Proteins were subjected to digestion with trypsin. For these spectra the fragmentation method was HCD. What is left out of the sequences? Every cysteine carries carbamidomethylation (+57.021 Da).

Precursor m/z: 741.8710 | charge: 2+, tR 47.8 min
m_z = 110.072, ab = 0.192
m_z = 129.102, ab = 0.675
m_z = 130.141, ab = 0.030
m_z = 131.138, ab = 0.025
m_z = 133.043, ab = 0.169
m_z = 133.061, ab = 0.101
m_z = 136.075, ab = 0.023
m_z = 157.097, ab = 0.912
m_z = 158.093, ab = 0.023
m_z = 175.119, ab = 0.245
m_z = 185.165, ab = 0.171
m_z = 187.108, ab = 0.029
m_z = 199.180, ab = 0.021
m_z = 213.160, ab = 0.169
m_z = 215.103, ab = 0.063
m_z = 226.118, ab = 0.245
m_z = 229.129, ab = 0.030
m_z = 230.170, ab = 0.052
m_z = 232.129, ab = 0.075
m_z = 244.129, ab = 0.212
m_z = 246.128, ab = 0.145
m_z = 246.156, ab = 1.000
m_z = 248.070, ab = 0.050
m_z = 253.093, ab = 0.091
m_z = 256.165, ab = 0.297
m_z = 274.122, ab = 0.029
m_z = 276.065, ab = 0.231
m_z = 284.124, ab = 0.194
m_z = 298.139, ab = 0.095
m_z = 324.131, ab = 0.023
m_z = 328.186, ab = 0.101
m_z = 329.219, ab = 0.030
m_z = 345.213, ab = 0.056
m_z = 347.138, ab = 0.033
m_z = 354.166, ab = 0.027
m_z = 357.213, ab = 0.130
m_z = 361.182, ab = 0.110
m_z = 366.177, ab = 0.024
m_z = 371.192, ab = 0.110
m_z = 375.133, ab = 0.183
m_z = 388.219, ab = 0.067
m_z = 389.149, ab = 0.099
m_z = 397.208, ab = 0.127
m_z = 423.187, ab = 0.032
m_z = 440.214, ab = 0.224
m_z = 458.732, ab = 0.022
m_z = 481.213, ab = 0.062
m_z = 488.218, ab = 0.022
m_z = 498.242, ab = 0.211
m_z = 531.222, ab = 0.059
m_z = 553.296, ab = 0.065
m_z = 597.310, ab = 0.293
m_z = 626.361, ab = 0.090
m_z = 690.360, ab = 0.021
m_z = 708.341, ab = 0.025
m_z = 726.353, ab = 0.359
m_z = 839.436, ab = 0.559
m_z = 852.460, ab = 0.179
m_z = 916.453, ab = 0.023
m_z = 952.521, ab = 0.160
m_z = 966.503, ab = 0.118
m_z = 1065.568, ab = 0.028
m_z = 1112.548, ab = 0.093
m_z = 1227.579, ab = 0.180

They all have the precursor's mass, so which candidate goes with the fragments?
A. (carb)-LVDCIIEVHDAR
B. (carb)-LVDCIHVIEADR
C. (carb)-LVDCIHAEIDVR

A. Matched b and y ion counts: 14 for A, 11 for B and 9 for C.

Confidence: 99%
Marked peaks: 110.072 -> imm H, 129.102 -> a1, 133.043 -> imm C(cam), 157.097 -> b1, 158.093 -> y1-NH3, 175.119 -> y1, 187.108 -> VD-CO internal, 215.103 -> VD internal, 229.129 -> y2-NH3, 246.128 -> CI-CO internal, 246.156 -> y2, 248.070 -> DC-CO internal, 253.093 -> HD internal, 256.165 -> b2, 274.122 -> CI internal, 276.065 -> DC internal, 324.131 -> HDA internal, 361.182 -> y3, 366.177 -> EVH internal, 371.192 -> b3, 375.133 -> VDC internal, 389.149 -> DCI internal, 481.213 -> y4-NH3, 488.218 -> VDCI internal, 498.242 -> y4, 531.222 -> b4, 597.310 -> y5, 708.341 -> y6-H2O, 726.353 -> y6, 839.436 -> y7, 952.521 -> y8, 1112.548 -> y9, 1227.579 -> y10